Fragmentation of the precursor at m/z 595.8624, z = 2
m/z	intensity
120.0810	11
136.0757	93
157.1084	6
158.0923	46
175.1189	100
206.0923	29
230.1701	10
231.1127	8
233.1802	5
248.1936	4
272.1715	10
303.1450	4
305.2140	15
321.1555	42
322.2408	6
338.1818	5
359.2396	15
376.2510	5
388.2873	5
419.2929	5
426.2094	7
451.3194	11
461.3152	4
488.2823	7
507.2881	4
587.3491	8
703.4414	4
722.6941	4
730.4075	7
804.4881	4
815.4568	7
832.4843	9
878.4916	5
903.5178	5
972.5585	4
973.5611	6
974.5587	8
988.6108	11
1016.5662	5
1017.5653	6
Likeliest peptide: [TMTpro]-RLEEALR (prob. 90%) / [TMTpro]-RLEEAIR (prob. 5%)
The sequence fits with Ile and with Leu.
Elemental formula: C45[13C]7H92N14[15N]2O15; Monoisotopic mass: 1189.7104 Da; Mass error: -0.1 ppm; Backbone bonds with an ion: 5 of 6; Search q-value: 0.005; Neutral mass: 1189.710 Da
Explained peaks for the first candidate:
ion	m/z
y1-H2O+	157.1084
y1-NH3+	158.0923
y1+	175.1189
whole tag	305.2140
y3+	359.2396
b1+	461.3152
y4+	488.2823
prec-NH3++	587.3491
b3+	703.4414
y6+	730.4075
a4+	804.4881
b4-NH3+	815.4568
b4+	832.4843
b5+	903.5178

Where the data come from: Species: Rattus norvegicus. The sample was digested using trypsin. Acquired on Orbitrap Fusion with HCD.